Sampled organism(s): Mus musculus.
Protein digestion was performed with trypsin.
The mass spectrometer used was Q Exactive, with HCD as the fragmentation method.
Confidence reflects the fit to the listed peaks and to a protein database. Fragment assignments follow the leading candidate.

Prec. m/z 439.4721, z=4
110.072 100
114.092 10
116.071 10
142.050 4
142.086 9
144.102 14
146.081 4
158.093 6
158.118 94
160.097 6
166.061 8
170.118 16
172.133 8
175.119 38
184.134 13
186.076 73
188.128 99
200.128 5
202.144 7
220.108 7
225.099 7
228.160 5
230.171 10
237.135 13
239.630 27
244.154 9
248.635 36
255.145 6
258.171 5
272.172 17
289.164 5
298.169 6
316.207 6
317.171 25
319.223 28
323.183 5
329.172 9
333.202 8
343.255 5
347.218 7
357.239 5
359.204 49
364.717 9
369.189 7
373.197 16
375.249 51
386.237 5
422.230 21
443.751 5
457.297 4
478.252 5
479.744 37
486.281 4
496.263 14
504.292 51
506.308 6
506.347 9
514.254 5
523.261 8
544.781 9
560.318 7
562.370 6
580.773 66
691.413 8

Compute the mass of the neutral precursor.
In daltons, 1753.859, from (m/z − 1.00728) × 4.

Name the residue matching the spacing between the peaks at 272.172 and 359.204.
Here the gap is 87.032, a match for serine (S) with its residue mass of 87.032.

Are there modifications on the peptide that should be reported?
Yes, the peptide carries a TMT 6/10/11-plex tag on the N-terminus.

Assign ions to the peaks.
  175.119 y1+ +R
  272.172 y2+ +P
  359.204 y3+ +S
  496.263 y4+ +H
  248.635 y4++
  298.169 y5++ +V
  343.255 b1+ +(+229.16)-L
  457.297 b2+ +N
  364.717 b4++ +RD
  422.230 b5++ +D
  479.744 b6++ +D
  523.261 b7++ +S
  580.773 b8++ +D
  158.093 y1-NH3+
  255.145 y2-NH3+
  478.252 y4-H2O+
  239.630 y4-H2O++
  289.164 y5-H2O++
  514.254 b7-H2O++
  110.072 immonium H
  230.171 whole tag

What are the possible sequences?
(+229.16)-LNRDDDSDVHSPR (confidence 99%)

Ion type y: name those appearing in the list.
y1, y2, y3, y4 and y5.

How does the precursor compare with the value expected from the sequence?
We calculate m/z 439.4709, so the error is +2.7 ppm.

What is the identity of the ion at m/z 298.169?
m/z 298.169, ion y5++, the last 5 residues (VHSPR), charge 2+.